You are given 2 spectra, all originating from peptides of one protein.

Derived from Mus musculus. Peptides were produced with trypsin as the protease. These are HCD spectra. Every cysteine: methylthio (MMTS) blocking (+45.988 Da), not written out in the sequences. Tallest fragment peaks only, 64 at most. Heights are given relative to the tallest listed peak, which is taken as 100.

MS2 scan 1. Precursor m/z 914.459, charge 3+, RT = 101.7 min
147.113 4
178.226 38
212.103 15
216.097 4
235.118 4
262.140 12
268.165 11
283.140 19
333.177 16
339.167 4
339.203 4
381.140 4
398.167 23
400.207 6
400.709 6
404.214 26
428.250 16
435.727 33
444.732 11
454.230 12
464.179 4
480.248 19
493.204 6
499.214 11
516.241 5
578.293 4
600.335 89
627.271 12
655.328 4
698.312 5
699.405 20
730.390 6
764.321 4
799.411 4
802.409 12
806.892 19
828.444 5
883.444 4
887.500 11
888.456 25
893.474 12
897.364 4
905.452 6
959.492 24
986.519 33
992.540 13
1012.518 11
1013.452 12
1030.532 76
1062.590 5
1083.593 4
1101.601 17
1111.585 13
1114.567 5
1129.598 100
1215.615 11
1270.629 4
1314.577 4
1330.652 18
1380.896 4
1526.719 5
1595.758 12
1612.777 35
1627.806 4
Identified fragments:
- 147.113: y1
- 262.140: y2
- 333.177: y3
- 404.214: y4
- 600.335: y6
- 699.405: y7
- 828.444: y8
- 986.519: y10
- 1114.567: y11
- 1215.615: y12
- 1330.652: y13
- 1612.777: y16
- 806.892: y16++
- 235.118: b2
- 730.390: b7
- 888.456: b9
- 444.732: b9++
- 959.492: b10
- 480.248: b10++
- 1030.532: b11
- 1129.598: b12
- 1627.806: b17
- 1595.758: y16-NH3
- 799.411: b8-H2O
- 400.207: b8-H2O++
- 435.727: b9-H2O++
- 1012.518: b11-H2O
- 1111.585: b12-H2O
- 1101.601: a12
- 212.103: PN internal
- 268.165: AVP internal
- 283.140: PNA internal
- 339.203: AAVP internal
- 398.167: PNAD internal
- 454.230: PVAAD internal
- 499.214: PNADT internal
- 627.271: PNADTQ internal
Proposed sequence: HPPLEGVSAAAVPNADTQASEVPVAADK - 0.99

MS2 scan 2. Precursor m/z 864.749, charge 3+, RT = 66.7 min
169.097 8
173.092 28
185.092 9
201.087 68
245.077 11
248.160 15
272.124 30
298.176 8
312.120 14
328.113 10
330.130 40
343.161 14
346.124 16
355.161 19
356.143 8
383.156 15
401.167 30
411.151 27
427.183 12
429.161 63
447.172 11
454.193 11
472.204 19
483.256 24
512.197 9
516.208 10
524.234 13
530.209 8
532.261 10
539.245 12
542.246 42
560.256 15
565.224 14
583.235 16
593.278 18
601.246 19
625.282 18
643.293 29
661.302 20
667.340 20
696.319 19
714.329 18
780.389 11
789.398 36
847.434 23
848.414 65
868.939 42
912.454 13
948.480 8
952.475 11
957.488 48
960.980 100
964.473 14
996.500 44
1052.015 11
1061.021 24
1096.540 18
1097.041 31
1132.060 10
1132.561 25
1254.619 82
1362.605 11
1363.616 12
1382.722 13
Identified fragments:
- 248.160: y2
- 593.278: y5
- 789.398: y7
- 957.488: y9
- 1254.619: y12
- 1382.722: y13
- 868.939: y17++
- 912.454: y18++
- 960.980: y19++
- 996.500: y20++
- 1061.021: y21++
- 1096.540: y22++
- 1132.060: y23++
- 201.087: b2
- 330.130: b3
- 401.167: b4
- 472.204: b5
- 601.246: b6
- 952.475: y19-NH3++
- 1052.015: y21-H2O++
- 312.120: b3-H2O
- 383.156: b4-H2O
- 454.193: b5-H2O
- 583.235: b6-H2O
- 661.302: b14-NH3++
- 173.092: a2
- 169.097: AP internal
- 185.092: PS internal
- 272.124: EAA internal
- 328.113: SEE-H2O internal
- 343.161: AAEA internal
- 346.124: SEE internal
- 355.161: PAGE internal
- 447.172: SEET internal
- 483.256: PAGEK internal
- 539.245: PSPAGE internal
- 542.246: PVSEE internal
- 643.293: PVSEET internal
- 1097.041: y22++ isotope
- 1132.561: y23++ isotope
Proposed sequence: AEEAAEAPSPAGEKPAEPAPVSEETK - 0.99

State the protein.
Msx2-interacting protein (Spen, Q62504).